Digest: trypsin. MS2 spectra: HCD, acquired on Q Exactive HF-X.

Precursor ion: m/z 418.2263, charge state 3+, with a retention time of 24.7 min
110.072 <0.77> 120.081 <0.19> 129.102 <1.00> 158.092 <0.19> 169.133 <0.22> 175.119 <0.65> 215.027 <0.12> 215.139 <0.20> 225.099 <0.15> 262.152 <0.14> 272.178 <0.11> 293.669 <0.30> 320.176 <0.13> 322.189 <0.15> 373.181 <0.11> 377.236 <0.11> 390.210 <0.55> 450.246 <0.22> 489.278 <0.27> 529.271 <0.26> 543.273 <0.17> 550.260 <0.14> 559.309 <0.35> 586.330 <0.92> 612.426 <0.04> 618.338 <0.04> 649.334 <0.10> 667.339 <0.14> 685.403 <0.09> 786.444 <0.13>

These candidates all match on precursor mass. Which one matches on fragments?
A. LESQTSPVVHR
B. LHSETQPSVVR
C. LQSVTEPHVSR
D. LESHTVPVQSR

Option D.

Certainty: secure, 99%
Labelled peaks:
110.072	immonium H
158.092	y(1)-NH3
175.119	y(1)
215.139	a(2)
225.099	int(SH)
262.152	y(2)
293.669	y(5)^2
373.181	y(3)-NH3
390.210	y(3)
489.278	y(4)
550.260	b(5)-H2O
586.330	y(5)
649.334	b(6)-H2O
667.339	b(6)
685.403	y(6)
786.444	y(7)